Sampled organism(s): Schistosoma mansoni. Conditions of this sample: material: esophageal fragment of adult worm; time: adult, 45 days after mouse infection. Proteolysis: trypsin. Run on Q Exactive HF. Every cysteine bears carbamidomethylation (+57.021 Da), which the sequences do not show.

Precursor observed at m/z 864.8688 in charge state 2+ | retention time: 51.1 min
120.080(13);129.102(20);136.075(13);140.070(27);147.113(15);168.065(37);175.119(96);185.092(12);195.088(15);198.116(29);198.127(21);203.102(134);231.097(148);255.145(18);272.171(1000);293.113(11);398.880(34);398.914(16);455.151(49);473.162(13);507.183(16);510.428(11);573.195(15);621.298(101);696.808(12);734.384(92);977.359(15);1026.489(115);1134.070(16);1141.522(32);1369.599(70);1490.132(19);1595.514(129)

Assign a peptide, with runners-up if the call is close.
TEEGGNDYEIFSDPR [99%]

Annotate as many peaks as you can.
y1 175.119 | y2 272.171 | y5 621.298 | y6 734.384 | y8 1026.489 | y9 1141.522 | y12 1369.599 | b2 231.097 | y2-NH3 255.145 | a2 203.102 | int(YE) 293.113 | imm. F 120.080 | imm. Y 136.075

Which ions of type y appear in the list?
y1, y2, y5, y6, y8, y9 and y12.

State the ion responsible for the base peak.
m/z 272.171, ion y2, the last 2 residues (PR), charge 1+.

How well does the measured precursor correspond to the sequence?
That is an error of -2.6 ppm, since the calculated m/z is 864.8710.

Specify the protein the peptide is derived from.
Phosphomannomutase (G4VLR0), residues 207 to 221.